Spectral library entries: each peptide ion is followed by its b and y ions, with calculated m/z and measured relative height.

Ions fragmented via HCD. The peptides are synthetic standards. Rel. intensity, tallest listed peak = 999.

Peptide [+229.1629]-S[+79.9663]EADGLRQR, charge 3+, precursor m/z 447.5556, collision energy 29
315.196 999 y5(2+);
712.275 150 b4;
408.228 100 y7(2+);
175.119 80 y1;
372.709 40 y6(2+);
472.749 40 y8(2+);
526.211 30 b2;
597.248 30 b3;
303.178 20 y2;
397.169 20 b1;
519.745 20 b7(2+);
583.774 20 b8(2+);
769.297 20 b5

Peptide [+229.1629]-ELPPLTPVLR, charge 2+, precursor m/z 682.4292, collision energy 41
359.213 999 b1;
892.561 549 y8;
472.297 460 b2;
175.119 390 y1;
1005.646 180 y9;
795.509 160 y7;
484.324 130 y4;
779.486 100 b5;
569.350 90 b3;
880.534 80 b6;
288.203 50 y2;
585.372 40 y5;
446.784 30 y8(2+);
398.258 20 y7(2+);
698.456 20 y6;
1076.655 10 b8

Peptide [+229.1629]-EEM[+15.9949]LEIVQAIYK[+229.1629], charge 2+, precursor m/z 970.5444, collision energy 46
488.255 999 b2;
359.213 767 b1;
539.339 581 y2;
376.276 546 y1;
652.423 163 y3;
635.291 151 b3;
723.460 151 y4;
877.417 151 b5;
748.375 70 b4;
851.519 70 y5;
950.587 46 y6;
990.502 35 b6;
1063.671 12 y7;
1089.570 12 b7

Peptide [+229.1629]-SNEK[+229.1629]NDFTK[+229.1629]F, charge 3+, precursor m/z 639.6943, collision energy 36
573.811 999 b6(2+);
771.460 270 y4;
624.392 108 y3;
317.202 81 b1;
459.276 81 b4(2+);
516.298 81 b5(2+);
523.344 81 y2;
560.288 81 b3;
647.346 81 b7(2+);
679.398 81 y7(2+);
431.245 54 b2;
697.869 54 b8(2+);
800.940 54 y9(2+);
886.487 27 y5;
1000.530 27 y6